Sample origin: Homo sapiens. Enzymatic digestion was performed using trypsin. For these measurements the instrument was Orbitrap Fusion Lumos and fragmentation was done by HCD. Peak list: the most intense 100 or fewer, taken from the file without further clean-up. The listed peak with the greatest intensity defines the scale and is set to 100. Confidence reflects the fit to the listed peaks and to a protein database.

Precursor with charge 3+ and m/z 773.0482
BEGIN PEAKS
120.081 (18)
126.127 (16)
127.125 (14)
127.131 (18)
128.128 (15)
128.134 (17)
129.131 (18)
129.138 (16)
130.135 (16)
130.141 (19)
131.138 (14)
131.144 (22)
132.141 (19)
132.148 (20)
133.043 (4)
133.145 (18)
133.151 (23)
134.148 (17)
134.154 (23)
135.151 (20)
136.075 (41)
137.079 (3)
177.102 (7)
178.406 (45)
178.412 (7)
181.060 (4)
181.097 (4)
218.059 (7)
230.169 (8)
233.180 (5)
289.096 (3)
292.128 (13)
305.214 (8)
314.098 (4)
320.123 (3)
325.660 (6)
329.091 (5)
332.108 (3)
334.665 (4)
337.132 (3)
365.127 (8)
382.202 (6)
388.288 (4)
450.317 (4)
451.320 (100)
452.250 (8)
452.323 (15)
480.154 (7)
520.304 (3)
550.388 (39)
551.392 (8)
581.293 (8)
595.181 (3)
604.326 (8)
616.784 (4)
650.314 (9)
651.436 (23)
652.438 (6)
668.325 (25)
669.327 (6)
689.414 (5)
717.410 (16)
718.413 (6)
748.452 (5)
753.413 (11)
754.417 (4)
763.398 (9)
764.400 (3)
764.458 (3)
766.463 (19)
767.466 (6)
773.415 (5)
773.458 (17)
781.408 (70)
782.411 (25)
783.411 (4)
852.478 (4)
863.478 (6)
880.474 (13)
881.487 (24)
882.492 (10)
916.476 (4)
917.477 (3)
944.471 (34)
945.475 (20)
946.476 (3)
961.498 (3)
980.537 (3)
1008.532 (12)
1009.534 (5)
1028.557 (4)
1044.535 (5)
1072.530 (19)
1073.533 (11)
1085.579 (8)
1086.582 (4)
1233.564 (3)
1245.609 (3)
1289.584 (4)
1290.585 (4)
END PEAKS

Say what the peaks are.
y1 +K(tmtpro) 451.32
y2 +V 550.39
y3 +T 651.44
y4 +D 766.46
y5 +D 881.49
y6 +F 1028.56
y7 +G 1085.58
y8 +C(cam) 1245.61
b1 +(tmtpro)-M(ox) 452.25
b2 +E 581.29
b3 +S 668.33
b4 +L 781.41
b5 +Y 944.47
b6 +Q 1072.53
b8 +C(cam)G 1289.58
y4-H2O 748.45
y5-H2O 863.48
b3-CH4SO 604.33
b3-H2O 650.31
b4-CH4SO 717.41
b4-H2O 763.40
b5-CH4SO 880.47
b6-CH4SO 1008.53
a4 753.41
a5 916.48
a6 1044.54
internal C(cam)G 218.06
internal QC(cam) 289.10
internal YQ 292.13
internal DDT-H2O 314.10
internal GFD 320.12
internal DDT 332.11
internal C(cam)GF 365.13
internal C(cam)GFD 480.15
imm(F) 120.08
imm(C(cam)) 133.04
imm(Y) 136.08
whole tag 305.21
reporter ion 126.13
reporter ion 127.13
reporter ion 127.13
reporter ion 128.13
reporter ion 128.13
reporter ion 129.13
reporter ion 129.14
reporter ion 130.14
reporter ion 130.14
reporter ion 131.14
reporter ion 131.14
reporter ion 132.14
reporter ion 132.15
reporter ion 133.15
reporter ion 133.15
reporter ion 134.15
reporter ion 134.15
reporter ion 135.15
imm(Y) iso1 137.08
y1 iso1 452.32
y2 iso1 551.39
y3 iso1 652.44
b3 iso1 669.33
b4-CH4SO iso1 718.41
a4 iso1 754.42
b4-H2O iso1 764.40
y4 iso1 767.47
b4 iso1 782.41
b4 iso2 783.41
y5 iso1 882.49
a5 iso1 917.48
b5 iso1 945.48
b5 iso2 946.48
b6-CH4SO iso1 1009.53
b6 iso1 1073.53
y7 iso1 1086.58
b8 iso1 1290.59

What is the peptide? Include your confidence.
1. (tmtpro)-M(ox)ESLYQC(cam)GFDDTVK(tmtpro) (confidence 0.99)

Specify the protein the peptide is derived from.
Patatin-like phospholipase domain-containing protein 4 (PNPLA4, P41247), residues 231 to 244.